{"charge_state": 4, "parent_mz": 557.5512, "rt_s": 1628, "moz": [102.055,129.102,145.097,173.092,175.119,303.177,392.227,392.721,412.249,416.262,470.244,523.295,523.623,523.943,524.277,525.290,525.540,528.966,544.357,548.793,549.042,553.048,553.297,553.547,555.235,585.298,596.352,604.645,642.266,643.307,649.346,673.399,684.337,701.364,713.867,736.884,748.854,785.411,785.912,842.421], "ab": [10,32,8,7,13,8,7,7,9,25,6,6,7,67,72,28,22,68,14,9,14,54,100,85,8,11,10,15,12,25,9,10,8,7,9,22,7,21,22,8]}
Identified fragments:
y1	175.119
y2	303.177
y3	416.262
y4	544.357
y5	673.399
y12 3+	528.966
y16 4+	525.290
b5	643.307
b9 2+	585.298
b10 2+	649.346
b11 2+	713.867
b13 2+	842.421
b14 3+	604.645
y6-H2O 2+	392.227
y6-NH3 2+	392.721
a1	102.055
parent-H2O 4+	553.048
parent-NH3 4+	553.297
y16 4+ iso1	525.540
parent-NH3 4+ iso1	553.547
Putative peptide: EREVEERLQKEQEKLQR
Confidence: 99%
Mods: none
Mass error: +1.8 ppm
Intensity explained: 60%
Cleavages seen: 10 of 16
Protein: Eukaryotic translation initiation factor 4B (EIF4B, P23588)
Residues: 373-389
Observed mass: 2226.176 Da
Order not shown by the fragments: R2-E5, E6-Q9

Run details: Sampled organism(s): Homo sapiens. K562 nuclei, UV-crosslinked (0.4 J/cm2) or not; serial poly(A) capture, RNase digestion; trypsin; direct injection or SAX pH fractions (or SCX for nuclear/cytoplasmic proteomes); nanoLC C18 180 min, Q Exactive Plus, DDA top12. Recorded for this sample: strain: K562; material: cytoplasmic fraction; extract: total protein; method: nanoLC-MS/MS Q Exactive Plus, data-dependent; fraction: unfractionated. The proteins underwent trypsin digestion. MS/MS fragmentation: HCD.